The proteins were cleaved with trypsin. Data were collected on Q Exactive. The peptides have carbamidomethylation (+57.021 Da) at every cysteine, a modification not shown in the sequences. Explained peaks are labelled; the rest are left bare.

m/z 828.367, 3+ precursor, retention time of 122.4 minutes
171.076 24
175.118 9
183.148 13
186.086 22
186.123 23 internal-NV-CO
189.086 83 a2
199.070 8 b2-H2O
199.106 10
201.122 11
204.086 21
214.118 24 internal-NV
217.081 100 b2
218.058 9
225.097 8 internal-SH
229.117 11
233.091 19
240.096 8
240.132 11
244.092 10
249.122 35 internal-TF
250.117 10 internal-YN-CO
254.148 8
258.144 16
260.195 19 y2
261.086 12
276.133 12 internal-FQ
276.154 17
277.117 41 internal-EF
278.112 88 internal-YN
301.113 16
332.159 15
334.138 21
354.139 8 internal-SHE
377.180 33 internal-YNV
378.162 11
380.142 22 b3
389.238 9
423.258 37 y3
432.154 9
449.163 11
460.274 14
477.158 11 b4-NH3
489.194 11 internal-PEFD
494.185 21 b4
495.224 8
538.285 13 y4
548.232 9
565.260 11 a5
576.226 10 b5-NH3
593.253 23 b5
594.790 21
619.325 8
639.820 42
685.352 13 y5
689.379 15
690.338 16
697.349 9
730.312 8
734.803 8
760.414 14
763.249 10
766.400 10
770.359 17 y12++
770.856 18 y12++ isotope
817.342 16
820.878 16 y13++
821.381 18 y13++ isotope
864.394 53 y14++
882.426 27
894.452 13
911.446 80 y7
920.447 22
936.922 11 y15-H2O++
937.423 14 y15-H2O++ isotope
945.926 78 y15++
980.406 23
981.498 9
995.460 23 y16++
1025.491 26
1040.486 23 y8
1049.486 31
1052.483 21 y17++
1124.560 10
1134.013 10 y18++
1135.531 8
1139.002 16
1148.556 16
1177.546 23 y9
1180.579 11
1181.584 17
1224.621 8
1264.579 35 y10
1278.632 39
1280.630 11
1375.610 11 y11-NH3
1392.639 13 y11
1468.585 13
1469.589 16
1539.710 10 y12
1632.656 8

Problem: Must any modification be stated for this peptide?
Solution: No, none to report.

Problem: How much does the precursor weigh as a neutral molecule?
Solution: Computed: 2482.079 Da. Method: (m/z − 1.00728) × 3.

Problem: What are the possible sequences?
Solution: SEYNVYSTFQSHEPEFDYLK
Certainty: 90%
Apparently also in the isolation window: NADMSEDMQQDAVECATQALEK (3+, m/z 828.68): b2 186.086, y2 276.154, b3 301.113, y3 389.238, b4 432.154, y4 460.274, y6 689.379, y7 760.414, b7 763.249, y8 920.447, y9 1049.486, y10 1148.556